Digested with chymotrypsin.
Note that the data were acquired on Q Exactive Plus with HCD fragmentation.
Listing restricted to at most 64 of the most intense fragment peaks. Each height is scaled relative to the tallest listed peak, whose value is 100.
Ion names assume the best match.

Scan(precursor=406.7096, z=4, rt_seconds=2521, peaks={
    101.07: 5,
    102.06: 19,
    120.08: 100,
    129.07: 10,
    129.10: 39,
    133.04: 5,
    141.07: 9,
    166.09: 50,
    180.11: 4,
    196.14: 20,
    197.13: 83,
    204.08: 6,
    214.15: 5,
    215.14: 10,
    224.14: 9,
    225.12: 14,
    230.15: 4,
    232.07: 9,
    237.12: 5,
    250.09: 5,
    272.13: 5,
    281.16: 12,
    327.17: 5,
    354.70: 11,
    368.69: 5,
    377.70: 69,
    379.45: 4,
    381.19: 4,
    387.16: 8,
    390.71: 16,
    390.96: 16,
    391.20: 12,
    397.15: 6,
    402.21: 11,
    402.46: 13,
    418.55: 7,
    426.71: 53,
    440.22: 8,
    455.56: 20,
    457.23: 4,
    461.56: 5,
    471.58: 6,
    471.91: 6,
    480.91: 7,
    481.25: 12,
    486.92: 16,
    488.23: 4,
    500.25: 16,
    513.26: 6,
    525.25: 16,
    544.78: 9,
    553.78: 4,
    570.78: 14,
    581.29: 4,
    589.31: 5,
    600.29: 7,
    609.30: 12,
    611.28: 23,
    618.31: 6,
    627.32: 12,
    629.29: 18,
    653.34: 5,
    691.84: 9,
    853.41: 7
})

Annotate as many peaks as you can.
101.07 a1 | 102.06 imm E | 120.08 imm F | 133.04 imm C(cam) | 166.09 y1 | 204.08 internal C[Carbamidomethyl]A-CO | 214.15 a2 | 224.14 b2-H2O | 225.12 b2-NH3 | 230.15 internal TK | 232.07 internal C[Carbamidomethyl]A | 237.12 y2 | 272.13 internal DR | 327.17 y5++ | 368.69 y6-H2O++ | 377.70 y6++ | 387.16 internal DRD | 397.15 y3 | 402.21 precursor-H2O++++ | 402.46 precursor-NH3++++ | 418.55 y10+++ | 426.71 b7-H2O++ | 461.56 y11+++ | 486.92 b12+++ | 500.25 internal IDRD | 513.26 y8++ | 525.25 y4 | 570.78 y9++ | 581.29 b5-H2O | 618.31 y10-H2O++ | 627.32 y10++ | 653.34 y5 | 691.84 y11++ | 853.41 b7-NH3

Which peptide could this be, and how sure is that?
QLEIDRDTKKC[Carbamidomethyl]AF
Confidence in the match: very high, 99%

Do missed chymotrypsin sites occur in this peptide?
It contains 1, located after L2.

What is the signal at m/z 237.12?
Identity of m/z 237.12: y2 - the last 2 residues (AF), charge 1+.